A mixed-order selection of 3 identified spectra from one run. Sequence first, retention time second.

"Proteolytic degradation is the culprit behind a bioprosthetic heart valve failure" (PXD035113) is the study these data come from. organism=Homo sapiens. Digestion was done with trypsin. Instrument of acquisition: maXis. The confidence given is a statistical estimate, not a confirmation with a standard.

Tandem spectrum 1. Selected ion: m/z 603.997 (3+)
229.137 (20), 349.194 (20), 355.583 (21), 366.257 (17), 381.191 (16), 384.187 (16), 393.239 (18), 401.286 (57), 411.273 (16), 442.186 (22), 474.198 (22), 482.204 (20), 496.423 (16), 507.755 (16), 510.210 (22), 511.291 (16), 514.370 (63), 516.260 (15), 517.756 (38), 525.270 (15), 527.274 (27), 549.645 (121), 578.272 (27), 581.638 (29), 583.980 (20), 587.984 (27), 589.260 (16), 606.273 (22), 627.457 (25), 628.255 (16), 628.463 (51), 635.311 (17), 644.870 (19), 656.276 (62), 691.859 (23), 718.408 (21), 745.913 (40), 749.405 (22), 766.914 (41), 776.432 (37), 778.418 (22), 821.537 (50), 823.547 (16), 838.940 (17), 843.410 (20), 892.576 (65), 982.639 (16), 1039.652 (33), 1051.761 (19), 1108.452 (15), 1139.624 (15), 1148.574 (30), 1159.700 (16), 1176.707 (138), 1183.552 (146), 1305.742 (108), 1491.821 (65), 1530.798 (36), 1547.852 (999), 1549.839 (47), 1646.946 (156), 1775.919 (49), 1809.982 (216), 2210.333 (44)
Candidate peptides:
#1 YVGGQEHFAH[Carbamidomethyl]LLILR 90%
Labelled peaks:
229.137 20 unassigned
349.194 20 unassigned
355.583 21 unassigned
366.257 17 unassigned
381.191 16 unassigned
384.187 16 unassigned
393.239 18 unassigned
401.286 57 y(3)
411.273 16 y(6)++
442.186 22 unassigned
474.198 22 unassigned
482.204 20 unassigned
496.423 16 unassigned
507.755 16 unassigned
510.210 22 unassigned
511.291 16 unassigned
514.370 63 y(4)
516.260 15 unassigned
517.756 38 unassigned
525.270 15 unassigned
527.274 27 unassigned
549.645 121 y(14)+++
578.272 27 unassigned
581.638 29 unassigned
583.980 20 unassigned
587.984 27 unassigned
589.260 16 unassigned
606.273 22 unassigned
627.457 25 y(5)
628.255 16 unassigned
628.463 51 unassigned
635.311 17 unassigned
644.870 19 y(10)-NH3++
656.276 62 unassigned
691.859 23 unassigned
718.408 21 unassigned
745.913 40 y(12)++
749.405 22 unassigned
766.914 41 unassigned
776.432 37 unassigned
778.418 22 unassigned
821.537 50 y(6)
823.547 16 unassigned
838.940 17 unassigned
843.410 20 unassigned
892.576 65 y(7)
982.639 16 unassigned
1039.652 33 y(8)
1051.761 19 unassigned
1108.452 15 unassigned
1139.624 15 unassigned
1148.574 30 unassigned
1159.700 16 unassigned
1176.707 138 y(9)
1183.552 146 unassigned
1305.742 108 y(10)
1491.821 65 unassigned
1530.798 36 y(13)-NH3
1547.852 999 y(13)
1549.839 47 unassigned
1646.946 156 unassigned
1775.919 49 unassigned
1809.982 216 prec
2210.333 44 unassigned
Eluted at 26.8 min

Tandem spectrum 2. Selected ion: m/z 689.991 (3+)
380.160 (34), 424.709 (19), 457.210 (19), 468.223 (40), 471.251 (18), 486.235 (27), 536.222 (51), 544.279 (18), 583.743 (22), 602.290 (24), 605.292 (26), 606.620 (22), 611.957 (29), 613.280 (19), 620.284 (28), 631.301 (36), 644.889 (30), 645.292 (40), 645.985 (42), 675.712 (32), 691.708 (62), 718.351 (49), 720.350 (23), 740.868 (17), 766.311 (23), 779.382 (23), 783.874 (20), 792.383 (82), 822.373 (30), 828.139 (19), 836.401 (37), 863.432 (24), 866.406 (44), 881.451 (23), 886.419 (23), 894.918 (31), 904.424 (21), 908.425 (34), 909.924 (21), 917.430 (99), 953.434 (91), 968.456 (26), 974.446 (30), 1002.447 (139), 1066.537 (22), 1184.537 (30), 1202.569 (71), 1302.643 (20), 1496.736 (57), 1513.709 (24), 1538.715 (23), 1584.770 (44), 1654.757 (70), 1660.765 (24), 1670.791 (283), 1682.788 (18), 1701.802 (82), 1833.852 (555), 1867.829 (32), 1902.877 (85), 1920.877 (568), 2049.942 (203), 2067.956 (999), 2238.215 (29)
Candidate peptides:
#1 FSYSSGHVHLSSENKFQN 99%
Labelled peaks:
380.160 34 b(3)-H2O
424.709 19 unassigned
457.210 19 unassigned
468.223 40 y(8)-H2O++
471.251 18 unassigned
486.235 27 unassigned
536.222 51 unassigned
544.279 18 unassigned
583.743 22 unassigned
602.290 24 y(10)++
605.292 26 unassigned
606.620 22 unassigned
611.957 29 y(16)+++
613.280 19 unassigned
620.284 28 unassigned
631.301 36 unassigned
644.889 30 unassigned
645.292 40 b(12)++
645.985 42 unassigned
675.712 32 unassigned
691.708 62 unassigned
718.351 49 unassigned
720.350 23 y(12)++
740.868 17 unassigned
766.311 23 b(7)
779.382 23 y(6)
783.874 20 y(14)-NH3++
792.383 82 y(14)++
822.373 30 b(15)-NH3++
828.139 19 unassigned
836.401 37 unassigned
863.432 24 unassigned
866.406 44 y(7)
881.451 23 unassigned
886.419 23 unassigned
894.918 31 unassigned
904.424 21 b(16)++
908.425 34 y(16)-H2O++
909.924 21 unassigned
917.430 99 y(16)++
953.434 91 y(8)
968.456 26 b(17)++
974.446 30 a(9)
1002.447 139 b(9)
1066.537 22 y(9)
1184.537 30 b(11)-H2O
1202.569 71 b(11)
1302.643 20 y(11)
1496.736 57 y(13)
1513.709 24 unassigned
1538.715 23 unassigned
1584.770 44 unassigned
1654.757 70 unassigned
1660.765 24 b(15)
1670.791 283 y(15)
1682.788 18 unassigned
1701.802 82 unassigned
1833.852 555 y(16)
1867.829 32 unassigned
1902.877 85 y(17)-H2O
1920.877 568 y(17)
2049.942 203 unassigned
2067.956 999 prec
2238.215 29 unassigned
Eluted at 17.1 min

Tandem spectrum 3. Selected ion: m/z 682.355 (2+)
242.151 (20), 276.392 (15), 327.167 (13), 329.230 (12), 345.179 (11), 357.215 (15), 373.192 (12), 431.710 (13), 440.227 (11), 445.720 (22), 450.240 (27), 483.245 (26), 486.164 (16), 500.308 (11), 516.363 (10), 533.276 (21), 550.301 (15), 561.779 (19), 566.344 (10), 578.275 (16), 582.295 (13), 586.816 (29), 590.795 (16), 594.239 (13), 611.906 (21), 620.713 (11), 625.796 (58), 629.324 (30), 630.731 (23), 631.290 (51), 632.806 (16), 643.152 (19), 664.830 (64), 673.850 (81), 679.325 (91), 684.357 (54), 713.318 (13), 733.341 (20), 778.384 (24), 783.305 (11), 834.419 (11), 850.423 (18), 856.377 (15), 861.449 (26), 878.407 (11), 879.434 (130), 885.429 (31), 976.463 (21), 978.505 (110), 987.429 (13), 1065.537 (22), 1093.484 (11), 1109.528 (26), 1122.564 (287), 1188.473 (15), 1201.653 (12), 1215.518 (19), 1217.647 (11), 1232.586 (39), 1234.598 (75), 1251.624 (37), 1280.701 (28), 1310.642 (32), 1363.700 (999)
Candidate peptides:
#1 LQGSVTVTC[Carbamidomethyl]RN[Deamidated]K 90%
Labelled peaks:
242.151 20 b(2)
276.392 15 unassigned
327.167 13 unassigned
329.230 12 unassigned
345.179 11 int. GSVT
357.215 15 unassigned
373.192 12 unassigned
431.710 13 y(7)-NH3++
440.227 11 y(7)++
445.720 22 unassigned
450.240 27 unassigned
483.245 26 unassigned
486.164 16 unassigned
500.308 11 unassigned
516.363 10 unassigned
533.276 21 y(9)++
550.301 15 unassigned
561.779 19 y(10)++
566.344 10 unassigned
578.275 16 y(4)
582.295 13 unassigned
586.816 29 unassigned
590.795 16 unassigned
594.239 13 unassigned
611.906 21 unassigned
620.713 11 unassigned
625.796 58 unassigned
629.324 30 unassigned
630.731 23 unassigned
631.290 51 unassigned
632.806 16 unassigned
643.152 19 unassigned
664.830 64 unassigned
673.850 81 prec-NH3++
679.325 91 y(5)
684.357 54 unassigned
713.318 13 unassigned
733.341 20 unassigned
778.384 24 y(6)
783.305 11 unassigned
834.419 11 unassigned
850.423 18 unassigned
856.377 15 unassigned
861.449 26 unassigned
878.407 11 unassigned
879.434 130 y(7)
885.429 31 unassigned
976.463 21 unassigned
978.505 110 y(8)
987.429 13 unassigned
1065.537 22 y(9)
1093.484 11 unassigned
1109.528 26 unassigned
1122.564 287 y(10)
1188.473 15 unassigned
1201.653 12 unassigned
1215.518 19 unassigned
1217.647 11 unassigned
1232.586 39 y(11)-H2O
1234.598 75 unassigned
1251.624 37 unassigned
1280.701 28 unassigned
1310.642 32 unassigned
1363.700 999 prec
Eluted at 9.6 min